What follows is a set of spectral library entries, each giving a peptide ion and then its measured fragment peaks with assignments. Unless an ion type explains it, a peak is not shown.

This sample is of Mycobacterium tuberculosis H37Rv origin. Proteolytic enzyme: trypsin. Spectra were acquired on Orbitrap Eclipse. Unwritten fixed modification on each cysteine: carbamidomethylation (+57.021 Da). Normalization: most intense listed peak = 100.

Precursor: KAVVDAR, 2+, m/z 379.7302
112.087	15 "imm R-NH3"
158.092	21 "y1-NH3"
175.119	38 "y1"
246.156	100 "y2"
460.253	14 "y4"
559.322	28 "y5"
630.358	60 "y6"
Certainty: 0.98

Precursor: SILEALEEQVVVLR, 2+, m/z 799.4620
173.129	56 "a2"
175.120	22 "y1"
201.124	41 "b2"
215.140	11 "internal LE-CO"
243.135	29 "internal LE"
288.205	20 "y2"
314.172	31 "internal LEA"
314.210	19 "b3"
387.274	28 "y3"
425.243	11 "b4-H2O"
443.252	12 "b4"
486.343	21 "y4"
496.280	19 "b5-H2O"
514.291	14 "b5"
585.413	11 "y5"
713.471	27 "y6"
842.512	54 "y7"
953.552	7 "y8-H2O"
971.554	100 "y8"
1084.637	76 "y9"
1155.674	81 "y10"
1266.704	5 "y11-H2O"
1284.716	50 "y11"
1397.794	15 "y12"
Certainty: 0.99

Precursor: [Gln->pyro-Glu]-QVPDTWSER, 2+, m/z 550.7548
175.119	66 "y1"
314.134	25 "internal PDT"
391.194	49 "y3"
436.697	25 "y7-H2O 2+"
445.705	74 "y7 2+"
577.275	43 "y4"
678.323	86 "y5"
775.337	21 "y6-H2O"
793.349	100 "y6"
890.398	23 "y7"
Certainty: 0.99